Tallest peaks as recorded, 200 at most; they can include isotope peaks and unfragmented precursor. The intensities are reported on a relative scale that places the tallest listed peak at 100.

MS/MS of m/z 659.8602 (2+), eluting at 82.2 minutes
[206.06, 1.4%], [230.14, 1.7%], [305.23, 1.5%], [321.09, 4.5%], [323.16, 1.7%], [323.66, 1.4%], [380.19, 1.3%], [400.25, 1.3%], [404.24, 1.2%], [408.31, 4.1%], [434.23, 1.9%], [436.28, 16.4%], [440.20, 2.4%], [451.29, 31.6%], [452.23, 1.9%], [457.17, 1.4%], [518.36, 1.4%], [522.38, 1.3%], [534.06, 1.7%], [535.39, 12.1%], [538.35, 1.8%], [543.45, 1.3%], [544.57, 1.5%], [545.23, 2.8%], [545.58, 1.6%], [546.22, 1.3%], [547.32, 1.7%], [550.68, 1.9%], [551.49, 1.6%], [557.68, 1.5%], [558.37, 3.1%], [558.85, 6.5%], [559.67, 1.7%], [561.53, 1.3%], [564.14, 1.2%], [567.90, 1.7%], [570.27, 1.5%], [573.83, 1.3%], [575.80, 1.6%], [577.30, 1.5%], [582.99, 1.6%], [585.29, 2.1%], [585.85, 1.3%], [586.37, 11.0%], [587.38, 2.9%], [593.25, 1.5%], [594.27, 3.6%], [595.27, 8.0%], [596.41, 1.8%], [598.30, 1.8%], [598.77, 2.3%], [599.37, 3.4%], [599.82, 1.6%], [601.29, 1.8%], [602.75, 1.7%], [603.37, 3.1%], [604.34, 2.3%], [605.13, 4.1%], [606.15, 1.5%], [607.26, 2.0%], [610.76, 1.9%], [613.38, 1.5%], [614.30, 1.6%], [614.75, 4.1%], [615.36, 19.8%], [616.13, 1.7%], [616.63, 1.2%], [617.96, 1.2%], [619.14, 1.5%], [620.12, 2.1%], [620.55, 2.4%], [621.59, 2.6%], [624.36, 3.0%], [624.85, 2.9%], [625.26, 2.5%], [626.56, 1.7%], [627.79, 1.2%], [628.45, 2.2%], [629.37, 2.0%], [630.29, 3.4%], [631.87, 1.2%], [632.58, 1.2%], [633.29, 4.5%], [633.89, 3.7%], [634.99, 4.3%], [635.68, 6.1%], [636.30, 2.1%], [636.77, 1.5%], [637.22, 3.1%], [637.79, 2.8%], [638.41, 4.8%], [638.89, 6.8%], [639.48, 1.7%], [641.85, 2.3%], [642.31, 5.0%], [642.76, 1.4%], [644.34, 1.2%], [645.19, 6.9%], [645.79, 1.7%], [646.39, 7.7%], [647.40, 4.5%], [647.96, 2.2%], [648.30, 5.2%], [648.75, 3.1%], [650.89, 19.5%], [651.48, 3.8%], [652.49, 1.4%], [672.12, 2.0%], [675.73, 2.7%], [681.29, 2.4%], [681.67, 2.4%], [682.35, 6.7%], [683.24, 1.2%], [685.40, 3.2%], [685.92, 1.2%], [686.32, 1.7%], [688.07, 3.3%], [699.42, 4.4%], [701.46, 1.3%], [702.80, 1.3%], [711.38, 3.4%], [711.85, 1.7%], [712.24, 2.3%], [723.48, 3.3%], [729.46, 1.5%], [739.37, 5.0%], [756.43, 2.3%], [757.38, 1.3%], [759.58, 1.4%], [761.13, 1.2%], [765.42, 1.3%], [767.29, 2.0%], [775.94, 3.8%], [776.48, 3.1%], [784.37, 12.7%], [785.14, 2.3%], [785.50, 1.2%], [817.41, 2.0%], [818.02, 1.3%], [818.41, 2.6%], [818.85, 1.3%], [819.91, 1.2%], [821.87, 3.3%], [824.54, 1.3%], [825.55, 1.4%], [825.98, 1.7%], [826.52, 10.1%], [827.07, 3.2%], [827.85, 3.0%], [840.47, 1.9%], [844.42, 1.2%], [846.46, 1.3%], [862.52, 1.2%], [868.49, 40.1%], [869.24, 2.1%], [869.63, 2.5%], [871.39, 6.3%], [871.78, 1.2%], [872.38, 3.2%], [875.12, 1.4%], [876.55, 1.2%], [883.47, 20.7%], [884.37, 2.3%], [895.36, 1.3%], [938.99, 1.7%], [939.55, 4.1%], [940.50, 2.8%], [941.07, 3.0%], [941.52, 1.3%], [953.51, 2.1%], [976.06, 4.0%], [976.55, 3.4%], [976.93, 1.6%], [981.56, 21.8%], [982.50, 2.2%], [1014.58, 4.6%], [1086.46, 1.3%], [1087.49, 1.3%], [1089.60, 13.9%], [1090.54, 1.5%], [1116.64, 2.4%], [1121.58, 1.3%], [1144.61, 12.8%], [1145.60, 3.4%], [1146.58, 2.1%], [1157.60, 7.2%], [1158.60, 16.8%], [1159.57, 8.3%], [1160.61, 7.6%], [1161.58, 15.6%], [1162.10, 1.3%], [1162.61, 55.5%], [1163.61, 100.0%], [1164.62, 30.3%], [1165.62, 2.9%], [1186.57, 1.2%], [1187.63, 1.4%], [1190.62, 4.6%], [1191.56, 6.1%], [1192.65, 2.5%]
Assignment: (+304.21)-MVFGELYR
Assignment confidence: 99%
Runners-up: none found
PTMs: a TMTpro tag on the N-terminus | Chemical formula: C55[13C]7H96N12[15N]2O15S | Error: -1.3 ppm | Explained intensity: 23% | Measured neutral mass: 1317.706 Da | Termini: one end was not made by the enzyme | Order not shown by the fragments: none
Matched peaks: b5 (868.49) | y3 (451.29) | b6 (981.56) | y7 (883.47) | prec-H2O^2+ (650.89) | b1 (436.28) | b7 (1144.61) | y6 (784.37) | b2 (535.39) | b3 (682.35) | b4 (739.37) | a1 (408.31) | b7 isotope (1145.60) | y7 isotope (884.37) | b6 isotope (982.50) | y3 isotope (452.23) | b3 isotope (683.24)

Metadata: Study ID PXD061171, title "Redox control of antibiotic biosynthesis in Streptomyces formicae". This sample is of Streptomyces formicae origin. Sample conditions: material: whole-cell biomass; medium: SFM agar; time: 5 days growth. Protease used: trypsin. Instrument: Orbitrap Eclipse (fragmentation by CID). MS2 resolution: low (0.5 m/z tolerance).